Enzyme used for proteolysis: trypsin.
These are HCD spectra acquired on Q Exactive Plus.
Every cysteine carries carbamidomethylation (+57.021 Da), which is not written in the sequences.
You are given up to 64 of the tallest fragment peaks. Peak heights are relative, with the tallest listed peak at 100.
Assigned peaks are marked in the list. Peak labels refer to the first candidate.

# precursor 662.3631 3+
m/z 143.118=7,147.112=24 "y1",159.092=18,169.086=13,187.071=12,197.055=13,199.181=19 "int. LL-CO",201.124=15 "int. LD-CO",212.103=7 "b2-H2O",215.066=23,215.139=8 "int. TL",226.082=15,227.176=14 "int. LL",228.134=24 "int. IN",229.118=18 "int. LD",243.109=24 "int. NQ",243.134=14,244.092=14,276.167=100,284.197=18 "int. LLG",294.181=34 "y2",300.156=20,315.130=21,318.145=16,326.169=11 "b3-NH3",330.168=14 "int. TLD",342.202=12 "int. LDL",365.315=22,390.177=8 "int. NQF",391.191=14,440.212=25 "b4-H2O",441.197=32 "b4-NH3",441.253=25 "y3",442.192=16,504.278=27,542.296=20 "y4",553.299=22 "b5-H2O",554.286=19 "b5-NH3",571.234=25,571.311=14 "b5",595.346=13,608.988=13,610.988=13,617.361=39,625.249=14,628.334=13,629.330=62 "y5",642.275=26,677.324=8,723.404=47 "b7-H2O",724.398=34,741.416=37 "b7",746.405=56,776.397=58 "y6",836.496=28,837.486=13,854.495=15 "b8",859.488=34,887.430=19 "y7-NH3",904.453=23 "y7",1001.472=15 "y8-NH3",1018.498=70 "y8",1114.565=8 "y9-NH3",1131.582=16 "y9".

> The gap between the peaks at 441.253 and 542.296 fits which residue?
A residue mass of 101.048, that of threonine (T), matches the observed gap of 101.043.

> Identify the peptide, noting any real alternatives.
* QTLDLLGLINQFSTFFK - 99%

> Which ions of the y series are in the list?
y1, y2, y3, y4, y5, y6, y7, y8 and y9.